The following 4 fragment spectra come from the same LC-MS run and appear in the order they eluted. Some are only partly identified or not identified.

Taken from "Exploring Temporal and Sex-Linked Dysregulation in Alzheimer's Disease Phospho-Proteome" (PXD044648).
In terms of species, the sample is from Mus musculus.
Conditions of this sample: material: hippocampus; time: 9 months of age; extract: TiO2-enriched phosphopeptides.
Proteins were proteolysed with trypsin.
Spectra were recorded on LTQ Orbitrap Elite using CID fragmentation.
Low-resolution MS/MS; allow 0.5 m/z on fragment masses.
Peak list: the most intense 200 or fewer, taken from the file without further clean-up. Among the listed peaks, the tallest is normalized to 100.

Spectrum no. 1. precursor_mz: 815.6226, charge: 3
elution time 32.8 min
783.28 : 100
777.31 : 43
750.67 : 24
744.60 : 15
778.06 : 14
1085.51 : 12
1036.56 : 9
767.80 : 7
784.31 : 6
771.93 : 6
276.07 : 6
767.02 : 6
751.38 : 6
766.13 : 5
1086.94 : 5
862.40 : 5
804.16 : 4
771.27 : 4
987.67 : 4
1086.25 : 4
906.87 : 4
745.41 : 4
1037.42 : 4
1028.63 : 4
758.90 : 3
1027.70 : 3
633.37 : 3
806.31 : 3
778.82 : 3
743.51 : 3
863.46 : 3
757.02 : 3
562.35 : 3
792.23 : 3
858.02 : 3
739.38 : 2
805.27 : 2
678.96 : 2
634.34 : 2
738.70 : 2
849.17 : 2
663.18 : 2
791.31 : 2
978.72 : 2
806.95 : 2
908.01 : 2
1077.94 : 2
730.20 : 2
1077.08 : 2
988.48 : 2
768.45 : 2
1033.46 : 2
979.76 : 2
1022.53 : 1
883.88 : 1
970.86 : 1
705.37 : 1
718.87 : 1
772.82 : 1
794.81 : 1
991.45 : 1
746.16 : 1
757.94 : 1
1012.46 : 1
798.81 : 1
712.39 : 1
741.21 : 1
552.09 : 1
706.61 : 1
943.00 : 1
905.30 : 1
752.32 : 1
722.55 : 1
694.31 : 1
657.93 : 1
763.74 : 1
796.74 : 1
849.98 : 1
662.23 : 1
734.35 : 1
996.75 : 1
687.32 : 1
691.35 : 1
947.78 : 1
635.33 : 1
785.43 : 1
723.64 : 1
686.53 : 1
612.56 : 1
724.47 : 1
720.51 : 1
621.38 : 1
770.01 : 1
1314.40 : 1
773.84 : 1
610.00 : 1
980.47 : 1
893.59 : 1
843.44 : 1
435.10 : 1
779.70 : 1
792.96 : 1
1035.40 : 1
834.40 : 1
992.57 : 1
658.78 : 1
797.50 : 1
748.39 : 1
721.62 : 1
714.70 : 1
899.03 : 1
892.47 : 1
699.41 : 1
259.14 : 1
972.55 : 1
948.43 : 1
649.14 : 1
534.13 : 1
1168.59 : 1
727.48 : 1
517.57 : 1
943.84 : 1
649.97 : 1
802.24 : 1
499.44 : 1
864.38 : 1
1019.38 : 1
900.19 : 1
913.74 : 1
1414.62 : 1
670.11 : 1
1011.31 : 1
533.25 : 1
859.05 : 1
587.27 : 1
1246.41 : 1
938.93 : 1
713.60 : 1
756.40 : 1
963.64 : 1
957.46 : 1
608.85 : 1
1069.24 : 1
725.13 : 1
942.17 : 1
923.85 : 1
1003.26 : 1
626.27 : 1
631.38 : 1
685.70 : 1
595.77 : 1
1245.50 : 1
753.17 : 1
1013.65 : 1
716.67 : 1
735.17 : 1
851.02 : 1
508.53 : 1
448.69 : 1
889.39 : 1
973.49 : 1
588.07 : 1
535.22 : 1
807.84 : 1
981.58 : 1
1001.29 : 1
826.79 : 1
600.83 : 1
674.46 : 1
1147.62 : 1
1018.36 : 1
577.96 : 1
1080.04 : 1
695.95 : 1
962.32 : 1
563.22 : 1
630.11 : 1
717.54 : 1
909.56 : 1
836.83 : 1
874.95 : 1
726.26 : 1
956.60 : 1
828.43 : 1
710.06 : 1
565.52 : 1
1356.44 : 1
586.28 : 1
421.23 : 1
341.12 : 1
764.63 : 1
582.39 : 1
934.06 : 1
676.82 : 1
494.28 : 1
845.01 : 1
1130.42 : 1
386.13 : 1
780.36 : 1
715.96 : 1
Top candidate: DC(cam)KEEENKSS(ph)S(ph)EGGDAGNDTR (confidence 0.45); else DC(cam)KEEENKS(ph)S(ph)SEGGDAGNDTR (confidence 0.35); else DC(cam)KEEENKS(ph)SS(ph)EGGDAGNDTR (confidence 0.20)
These differ only in where the modification sits.
Assigned peaks for the leading candidate:
- 562.35: y5
- 633.37: y6
- 862.40: y9
- 777.31: y20^3
- 792.23: b12^2
- 906.87: b15^2
- 1027.70: b18^2
- 744.60: y20-H3PO4^3
- 678.96: b11-H3PO4^2
- 743.51: b12-H3PO4^2
- 771.93: b13-H3PO4^2
- 858.02: b15-H3PO4^2
- 1086.94: b20-H3PO4^2
- 1036.56: b19-H3PO4^2 or y19-H3PO4^2
- 1085.51: b19^2 or y19^2
- 783.28: prec-H3PO4^3
- 563.22: y5 iso1
- 863.46: y9 iso1

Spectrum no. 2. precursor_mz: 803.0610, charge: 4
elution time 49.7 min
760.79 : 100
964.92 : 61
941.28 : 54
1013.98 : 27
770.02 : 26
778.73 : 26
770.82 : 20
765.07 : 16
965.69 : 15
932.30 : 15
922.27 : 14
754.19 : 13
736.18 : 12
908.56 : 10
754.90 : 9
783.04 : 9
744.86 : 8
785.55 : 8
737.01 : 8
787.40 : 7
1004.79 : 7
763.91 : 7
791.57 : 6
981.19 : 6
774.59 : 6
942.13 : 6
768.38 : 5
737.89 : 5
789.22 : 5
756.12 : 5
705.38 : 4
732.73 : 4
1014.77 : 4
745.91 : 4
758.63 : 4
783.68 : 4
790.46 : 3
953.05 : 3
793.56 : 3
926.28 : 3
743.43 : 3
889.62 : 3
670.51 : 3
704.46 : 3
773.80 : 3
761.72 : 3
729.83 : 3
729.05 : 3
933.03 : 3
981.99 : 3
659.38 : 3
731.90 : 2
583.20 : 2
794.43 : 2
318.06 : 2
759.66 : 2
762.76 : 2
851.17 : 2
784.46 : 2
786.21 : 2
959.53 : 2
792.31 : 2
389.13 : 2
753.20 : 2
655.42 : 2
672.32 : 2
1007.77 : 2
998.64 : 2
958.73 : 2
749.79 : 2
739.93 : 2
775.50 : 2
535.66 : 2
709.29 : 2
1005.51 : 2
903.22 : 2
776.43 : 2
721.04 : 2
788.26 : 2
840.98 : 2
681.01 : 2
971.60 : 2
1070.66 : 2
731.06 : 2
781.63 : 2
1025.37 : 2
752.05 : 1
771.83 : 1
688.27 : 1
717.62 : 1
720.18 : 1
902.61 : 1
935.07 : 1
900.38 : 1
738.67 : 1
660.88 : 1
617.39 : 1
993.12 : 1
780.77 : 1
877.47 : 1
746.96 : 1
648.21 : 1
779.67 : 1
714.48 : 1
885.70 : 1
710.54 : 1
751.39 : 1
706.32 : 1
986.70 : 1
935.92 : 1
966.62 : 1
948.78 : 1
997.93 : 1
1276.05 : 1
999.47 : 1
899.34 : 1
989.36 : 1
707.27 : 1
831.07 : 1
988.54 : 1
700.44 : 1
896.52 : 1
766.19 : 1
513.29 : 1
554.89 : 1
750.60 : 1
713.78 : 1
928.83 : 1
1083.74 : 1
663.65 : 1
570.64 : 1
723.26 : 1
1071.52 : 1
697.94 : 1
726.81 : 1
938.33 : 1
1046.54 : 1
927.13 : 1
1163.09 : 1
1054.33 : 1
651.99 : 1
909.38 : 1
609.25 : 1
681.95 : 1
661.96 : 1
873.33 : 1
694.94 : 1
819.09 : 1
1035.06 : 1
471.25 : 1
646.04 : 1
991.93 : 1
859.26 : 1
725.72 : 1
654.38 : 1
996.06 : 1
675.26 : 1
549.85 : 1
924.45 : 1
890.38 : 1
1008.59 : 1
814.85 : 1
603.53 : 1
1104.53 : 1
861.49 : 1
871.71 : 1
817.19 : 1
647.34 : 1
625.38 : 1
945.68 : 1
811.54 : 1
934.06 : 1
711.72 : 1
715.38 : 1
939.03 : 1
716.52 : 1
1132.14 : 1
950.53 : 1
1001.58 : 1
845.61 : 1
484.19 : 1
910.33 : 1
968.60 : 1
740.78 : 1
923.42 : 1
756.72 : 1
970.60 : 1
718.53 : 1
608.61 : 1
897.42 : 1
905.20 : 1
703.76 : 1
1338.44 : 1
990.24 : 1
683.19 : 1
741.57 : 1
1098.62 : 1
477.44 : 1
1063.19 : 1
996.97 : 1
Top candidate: GLM(ox)AGGRPEGQYS(ph)EDEDT(ph)DTEEYREAK (confidence 0.40); else GLM(ox)AGGRPEGQYS(ph)EDEDTDT(ph)EEYREAK (confidence 0.20); else GLM(ox)AGGRPEGQYS(ph)EDEDTDTEEY(ph)REAK (confidence 0.10); else GLM(ox)AGGRPEGQYSEDEDT(ph)DT(ph)EEYREAK (confidence 0.10)
These differ only in where the modification sits.
Assigned peaks for the leading candidate:
- 922.27: y22^3
- 941.28: y23^3
- 964.92: y24^3
- 1013.98: y25^3
- 318.06: b3
- 389.13: b4
- 659.38: b7
- 765.07: b14^2
- 908.56: y23-H3PO4^3
- 932.30: y24-H3PO4^3
- 773.80: b15-H3PO4^2
- 778.73: prec-H3PO4^4

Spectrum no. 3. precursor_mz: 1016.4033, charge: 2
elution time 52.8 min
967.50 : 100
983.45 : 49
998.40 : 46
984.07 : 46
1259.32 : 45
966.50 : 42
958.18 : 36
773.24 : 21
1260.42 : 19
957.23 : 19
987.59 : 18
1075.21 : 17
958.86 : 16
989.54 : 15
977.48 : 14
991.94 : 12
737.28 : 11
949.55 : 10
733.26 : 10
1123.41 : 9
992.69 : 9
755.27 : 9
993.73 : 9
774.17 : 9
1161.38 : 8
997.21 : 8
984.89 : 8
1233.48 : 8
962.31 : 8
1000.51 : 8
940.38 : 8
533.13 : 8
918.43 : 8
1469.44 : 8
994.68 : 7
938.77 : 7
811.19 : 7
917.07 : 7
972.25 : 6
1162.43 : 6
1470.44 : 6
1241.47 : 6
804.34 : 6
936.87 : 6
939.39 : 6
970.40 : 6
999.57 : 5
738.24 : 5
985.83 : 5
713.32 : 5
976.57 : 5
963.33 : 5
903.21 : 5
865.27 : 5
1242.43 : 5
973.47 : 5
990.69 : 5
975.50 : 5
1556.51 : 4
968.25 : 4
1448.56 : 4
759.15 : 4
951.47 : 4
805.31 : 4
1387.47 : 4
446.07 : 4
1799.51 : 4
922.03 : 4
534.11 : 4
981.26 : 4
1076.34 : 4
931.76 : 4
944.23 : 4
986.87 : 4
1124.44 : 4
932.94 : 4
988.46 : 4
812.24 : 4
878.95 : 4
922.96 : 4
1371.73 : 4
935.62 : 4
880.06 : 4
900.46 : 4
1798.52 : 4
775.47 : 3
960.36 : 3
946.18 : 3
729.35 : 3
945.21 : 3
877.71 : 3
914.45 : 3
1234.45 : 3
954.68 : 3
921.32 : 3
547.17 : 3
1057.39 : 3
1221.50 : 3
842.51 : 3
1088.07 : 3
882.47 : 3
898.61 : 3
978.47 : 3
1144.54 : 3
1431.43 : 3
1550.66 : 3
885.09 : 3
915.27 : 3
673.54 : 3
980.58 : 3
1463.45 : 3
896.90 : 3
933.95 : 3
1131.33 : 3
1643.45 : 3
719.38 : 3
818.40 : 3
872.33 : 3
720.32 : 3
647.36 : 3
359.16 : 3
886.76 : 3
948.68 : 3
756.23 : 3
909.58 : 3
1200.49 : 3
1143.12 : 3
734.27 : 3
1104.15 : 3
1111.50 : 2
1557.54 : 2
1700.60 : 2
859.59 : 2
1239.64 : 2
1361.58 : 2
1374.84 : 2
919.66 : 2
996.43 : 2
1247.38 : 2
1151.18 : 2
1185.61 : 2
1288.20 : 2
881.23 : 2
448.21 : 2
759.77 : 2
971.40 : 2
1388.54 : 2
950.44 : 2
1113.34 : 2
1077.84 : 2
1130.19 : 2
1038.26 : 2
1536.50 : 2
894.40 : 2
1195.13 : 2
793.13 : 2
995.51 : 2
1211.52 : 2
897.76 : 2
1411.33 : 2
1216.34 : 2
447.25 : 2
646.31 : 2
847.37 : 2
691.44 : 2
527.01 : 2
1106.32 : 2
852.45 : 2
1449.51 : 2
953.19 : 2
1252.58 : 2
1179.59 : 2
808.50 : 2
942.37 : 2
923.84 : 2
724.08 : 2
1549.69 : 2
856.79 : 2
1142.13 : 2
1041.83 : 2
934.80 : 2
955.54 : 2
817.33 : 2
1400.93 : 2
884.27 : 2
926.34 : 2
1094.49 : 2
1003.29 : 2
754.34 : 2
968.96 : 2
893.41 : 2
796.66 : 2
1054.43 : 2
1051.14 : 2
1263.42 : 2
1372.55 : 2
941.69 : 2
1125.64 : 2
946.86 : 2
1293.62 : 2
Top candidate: M(ox)GPSSSPIPSPS(ph)PS(ph)PTDSK (confidence 0.90)
Assigned peaks:
- 547.17: y5
- 811.19: y7
- 1075.21: y9
- 1259.32: y11
- 1469.44: y13
- 1556.51: y14
- 1643.45: y15
- 773.24: b8
- 957.23: b10
- 1221.50: b12
- 1798.52: b17
- 713.32: y7-H3PO4
- 977.48: y9-H3PO4
- 1161.38: y11-H3PO4
- 755.27: b8-H2O
- 939.39: b10-H2O
- 1123.41: b12-H3PO4
- 1387.47: b14-H3PO4
- 1700.60: b17-H3PO4
- 967.50: prec-H3PO4^2
- 756.23: b8-H2O iso1
- 774.17: b8 iso1
- 812.24: y7 iso1
- 978.47: y9-H3PO4 iso1
- 1076.34: y9 iso1
- 1124.44: b12-H3PO4 iso1
- 1260.42: y11 iso1
- 1388.54: b14-H3PO4 iso1
- 1470.44: y13 iso1
- 1557.54: y14 iso1
- 1799.51: b17 iso1

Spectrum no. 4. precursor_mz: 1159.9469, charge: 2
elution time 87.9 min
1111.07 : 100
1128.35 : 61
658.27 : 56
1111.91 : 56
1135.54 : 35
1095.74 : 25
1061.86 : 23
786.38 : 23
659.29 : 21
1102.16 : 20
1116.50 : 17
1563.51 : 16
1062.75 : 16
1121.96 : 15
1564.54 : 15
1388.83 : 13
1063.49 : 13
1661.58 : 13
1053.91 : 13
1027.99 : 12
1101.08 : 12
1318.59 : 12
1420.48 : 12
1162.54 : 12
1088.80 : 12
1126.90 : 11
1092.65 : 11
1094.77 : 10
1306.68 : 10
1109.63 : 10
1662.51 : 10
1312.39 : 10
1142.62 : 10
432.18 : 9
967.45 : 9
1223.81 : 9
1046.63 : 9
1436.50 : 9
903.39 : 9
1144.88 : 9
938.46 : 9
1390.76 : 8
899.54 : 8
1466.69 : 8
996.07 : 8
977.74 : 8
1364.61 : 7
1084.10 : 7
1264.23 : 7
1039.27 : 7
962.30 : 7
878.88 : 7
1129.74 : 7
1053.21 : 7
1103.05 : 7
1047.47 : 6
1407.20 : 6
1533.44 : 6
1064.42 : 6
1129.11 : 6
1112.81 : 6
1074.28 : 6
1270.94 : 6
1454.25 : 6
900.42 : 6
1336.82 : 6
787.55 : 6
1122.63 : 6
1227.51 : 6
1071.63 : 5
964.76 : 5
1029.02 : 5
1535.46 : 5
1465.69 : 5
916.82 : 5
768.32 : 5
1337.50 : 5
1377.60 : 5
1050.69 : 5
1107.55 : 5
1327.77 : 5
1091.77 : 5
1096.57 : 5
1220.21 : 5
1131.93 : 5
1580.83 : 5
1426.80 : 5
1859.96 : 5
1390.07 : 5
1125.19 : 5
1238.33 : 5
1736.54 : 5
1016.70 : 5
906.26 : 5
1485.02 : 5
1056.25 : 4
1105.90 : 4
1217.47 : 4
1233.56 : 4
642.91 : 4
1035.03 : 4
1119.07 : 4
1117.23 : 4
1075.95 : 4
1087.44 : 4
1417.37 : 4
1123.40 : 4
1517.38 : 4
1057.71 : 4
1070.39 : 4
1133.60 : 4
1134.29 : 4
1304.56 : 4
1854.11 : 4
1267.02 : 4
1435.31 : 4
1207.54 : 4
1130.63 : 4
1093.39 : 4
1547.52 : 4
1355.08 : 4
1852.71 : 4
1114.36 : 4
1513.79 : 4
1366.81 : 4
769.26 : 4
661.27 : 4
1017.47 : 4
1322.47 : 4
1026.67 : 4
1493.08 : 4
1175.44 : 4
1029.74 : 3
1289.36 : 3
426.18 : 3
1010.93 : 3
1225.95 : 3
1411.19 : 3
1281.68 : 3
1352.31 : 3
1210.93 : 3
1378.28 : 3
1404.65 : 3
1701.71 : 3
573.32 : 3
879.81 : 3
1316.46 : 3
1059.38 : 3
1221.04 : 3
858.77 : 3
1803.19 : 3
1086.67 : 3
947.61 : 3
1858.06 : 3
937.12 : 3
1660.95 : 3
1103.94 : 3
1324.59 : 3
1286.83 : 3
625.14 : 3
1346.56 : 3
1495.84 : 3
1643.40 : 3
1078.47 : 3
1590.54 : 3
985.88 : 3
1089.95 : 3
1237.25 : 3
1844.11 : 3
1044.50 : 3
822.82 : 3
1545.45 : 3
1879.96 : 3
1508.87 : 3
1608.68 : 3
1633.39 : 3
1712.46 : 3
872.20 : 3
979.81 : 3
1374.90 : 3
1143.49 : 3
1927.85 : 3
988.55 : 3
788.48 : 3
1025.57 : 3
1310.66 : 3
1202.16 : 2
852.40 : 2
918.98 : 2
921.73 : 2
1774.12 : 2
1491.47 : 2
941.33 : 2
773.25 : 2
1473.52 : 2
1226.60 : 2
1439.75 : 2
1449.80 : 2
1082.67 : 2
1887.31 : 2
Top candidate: LS(ph)DC(cam)SDY(ph)SGQFLQPEAWR (confidence 0.35); else LS(ph)DC(cam)S(ph)DYSGQFLQPEAWR (confidence 0.25); else LS(ph)DC(cam)SDYS(ph)GQFLQPEAWR (confidence 0.15); else LSDC(cam)S(ph)DY(ph)SGQFLQPEAWR (confidence 0.10)
These differ only in where the modification sits.
Assigned peaks for the leading candidate:
- 432.18: y3
- 658.27: y5
- 786.38: y6
- 899.54: y7
- 1046.63: y8
- 1318.59: y11
- 1420.48: b11
- 1533.44: b12
- 1661.58: b13
- 625.14: b5-H2O
- 903.39: b7-H3PO4
- 1175.44: b10-H3PO4
- 1322.47: b11-H3PO4
- 1563.51: b13-H3PO4
- 1111.07: prec-H3PO4^2
- 659.29: y5 iso1
- 787.55: y6 iso1
- 900.42: y7 iso1
- 1564.54: b13-H3PO4 iso1
- 1662.51: b13 iso1